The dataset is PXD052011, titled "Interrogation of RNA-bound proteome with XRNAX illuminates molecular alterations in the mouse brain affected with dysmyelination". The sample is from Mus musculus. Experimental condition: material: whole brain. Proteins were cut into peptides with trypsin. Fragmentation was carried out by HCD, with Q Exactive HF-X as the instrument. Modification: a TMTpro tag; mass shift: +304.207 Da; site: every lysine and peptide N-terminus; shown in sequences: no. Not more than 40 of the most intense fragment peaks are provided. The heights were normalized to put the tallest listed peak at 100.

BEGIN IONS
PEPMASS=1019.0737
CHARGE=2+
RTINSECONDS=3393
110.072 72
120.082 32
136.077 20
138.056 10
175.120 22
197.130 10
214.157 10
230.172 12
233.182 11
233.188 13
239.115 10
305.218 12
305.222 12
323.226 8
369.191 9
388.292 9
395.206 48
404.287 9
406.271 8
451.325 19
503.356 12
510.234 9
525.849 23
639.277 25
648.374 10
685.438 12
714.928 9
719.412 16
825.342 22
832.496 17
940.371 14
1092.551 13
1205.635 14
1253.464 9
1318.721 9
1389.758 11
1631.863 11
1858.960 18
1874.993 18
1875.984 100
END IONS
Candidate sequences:
  TNQAILSQLYQSPNR (90%)
Chemical formula: C82[13C]7H146N24[15N]2O28 | Calculated monoisotopic mass: 2036.0975 Da | Precursor mass error: +17.3 ppm | Explained intensity: 23% | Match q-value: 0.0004 | Protein: ELAV-like protein 2 (Elavl2, Q60899) | Protein positions: 210-224 | Organism: Mus musculus | Precursor neutral mass: 2036.133 Da
Identified fragments:
* 136.077 = immonium Y
* 175.120 = y1
* 305.218 = whole tag
* 369.191 = y3-NH3
* 648.374 = b3
* 719.412 = b4
* 832.496 = b5
* 1092.551 = y9
* 1205.635 = y10
* 1318.721 = y11
* 1389.758 = y12
* 1631.863 = y14